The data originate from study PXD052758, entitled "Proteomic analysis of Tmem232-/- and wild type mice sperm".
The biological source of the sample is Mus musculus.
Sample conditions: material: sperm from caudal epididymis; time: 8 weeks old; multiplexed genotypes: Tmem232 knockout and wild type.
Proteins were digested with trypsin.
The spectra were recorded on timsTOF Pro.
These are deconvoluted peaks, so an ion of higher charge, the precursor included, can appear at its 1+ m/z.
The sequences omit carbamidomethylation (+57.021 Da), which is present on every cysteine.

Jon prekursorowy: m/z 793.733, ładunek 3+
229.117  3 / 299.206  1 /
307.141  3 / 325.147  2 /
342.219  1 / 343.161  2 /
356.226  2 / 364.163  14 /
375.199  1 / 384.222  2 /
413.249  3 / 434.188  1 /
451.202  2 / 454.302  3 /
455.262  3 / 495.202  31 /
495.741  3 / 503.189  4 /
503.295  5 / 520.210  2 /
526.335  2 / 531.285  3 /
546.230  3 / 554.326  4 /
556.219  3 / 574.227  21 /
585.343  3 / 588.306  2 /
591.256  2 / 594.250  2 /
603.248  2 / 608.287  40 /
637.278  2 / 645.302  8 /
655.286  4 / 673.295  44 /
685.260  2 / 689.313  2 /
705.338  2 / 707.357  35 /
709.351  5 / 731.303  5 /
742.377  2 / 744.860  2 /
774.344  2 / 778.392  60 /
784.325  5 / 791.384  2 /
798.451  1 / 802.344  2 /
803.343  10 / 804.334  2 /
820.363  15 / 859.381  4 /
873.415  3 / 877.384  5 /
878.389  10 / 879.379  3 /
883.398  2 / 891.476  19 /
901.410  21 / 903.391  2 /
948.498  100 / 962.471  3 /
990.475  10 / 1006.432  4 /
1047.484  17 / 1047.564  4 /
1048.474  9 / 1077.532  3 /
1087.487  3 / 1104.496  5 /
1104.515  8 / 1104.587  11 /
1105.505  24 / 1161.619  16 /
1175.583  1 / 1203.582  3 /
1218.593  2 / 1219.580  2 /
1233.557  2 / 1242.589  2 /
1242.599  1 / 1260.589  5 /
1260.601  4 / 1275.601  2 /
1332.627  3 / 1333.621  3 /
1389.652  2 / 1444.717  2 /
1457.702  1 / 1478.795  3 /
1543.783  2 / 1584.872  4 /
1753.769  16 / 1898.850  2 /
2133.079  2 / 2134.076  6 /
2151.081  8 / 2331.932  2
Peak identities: [(948.50, "y9+"), (778.39, "y7+"), (608.29, "y5+"), (707.36, "y6+"), (495.20, "y4+"), (1105.51, "b11+"), (574.23, "internal PGSTCA"), (901.41, "b9+"), (891.48, "y8+"), (1161.62, "y12+"), (364.16, "y3+"), (1104.59, "y11+"), (990.48, "y20-NH3++"), (1048.47, "b10+"), (2151.08, "y22+"), (2134.08, "y22-NH3+"), (784.33, "b8-H2O+"), (731.30, "b7+"), (503.19, "internal PGSTC"), (1047.56, "y10+"), (307.14, "y2+"), (1333.62, "b14+ 13C"), (1332.63, "b14+"), (1478.80, "y15+"), (229.12, "b2+"), (873.42, "a9+"), (1087.49, "b11-H2O+"), (883.40, "b9-H2O+"), (802.34, "b8+"), (2133.08, "y22-H2O+"), (591.26, "y5-NH3+"), (774.34, "a8+"), (1218.59, "b12+"), (343.16, "internal PGST"), (1275.60, "b13+"), (375.20, "internal AVFG")]
ID: VEPGSTCAVFGLGGVGLAVIMGCK [0.99]
Formula: C103H171N27O31S3
Monoisotopic mass: 2378.1796 Da
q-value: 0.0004
Organism: Mus musculus